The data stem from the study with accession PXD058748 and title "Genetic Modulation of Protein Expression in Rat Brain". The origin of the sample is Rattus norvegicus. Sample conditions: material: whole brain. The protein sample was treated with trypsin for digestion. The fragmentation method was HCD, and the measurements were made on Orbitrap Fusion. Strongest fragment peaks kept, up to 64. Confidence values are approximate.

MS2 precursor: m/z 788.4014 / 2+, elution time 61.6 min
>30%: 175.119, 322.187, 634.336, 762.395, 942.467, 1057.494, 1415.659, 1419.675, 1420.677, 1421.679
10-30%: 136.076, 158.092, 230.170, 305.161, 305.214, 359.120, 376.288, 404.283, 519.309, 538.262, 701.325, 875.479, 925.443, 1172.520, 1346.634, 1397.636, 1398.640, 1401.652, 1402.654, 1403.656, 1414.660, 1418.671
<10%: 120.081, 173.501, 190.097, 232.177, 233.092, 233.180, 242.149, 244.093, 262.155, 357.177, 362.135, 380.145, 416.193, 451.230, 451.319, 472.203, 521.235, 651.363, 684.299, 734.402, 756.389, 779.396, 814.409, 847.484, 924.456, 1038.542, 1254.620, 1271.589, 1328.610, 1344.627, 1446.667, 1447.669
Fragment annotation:
imm F: 120.081
imm Y: 136.076
y1-NH3: 158.092
y1: 175.119
QI internal: 242.149
DQ internal: 244.093
y2-NH3: 305.161
intact tag: 305.214
y2: 322.187
DQI internal: 357.177
DDQ internal: 359.120
YSE-H2O internal: 362.135
a1: 376.288
YSE internal: 380.145
b1: 404.283
y3: 451.230
DDQI internal: 472.203
b2: 519.309
y4-NH3: 521.235
y4: 538.262
b3: 634.336
y5-NH3: 684.299
y5: 701.325
a4: 734.402
b4: 762.395
parent-H2O++: 779.396
y6: 814.409
a5: 847.484
b5: 875.479
y7-H2O: 924.456
y7-NH3: 925.443
y7: 942.467
b6: 1038.542
y8: 1057.494
y9: 1172.520
b8: 1254.620
Potential peptides:
1. [TMTpro]-VDDQIYSEFR, probability 99%
Modifications: a TMTpro tag on the N-terminus | Precursor error: -1.2 ppm | Bond coverage: 9 of 9 | Observed mass: 1574.788 Da | Residues whose order the peaks leave open: none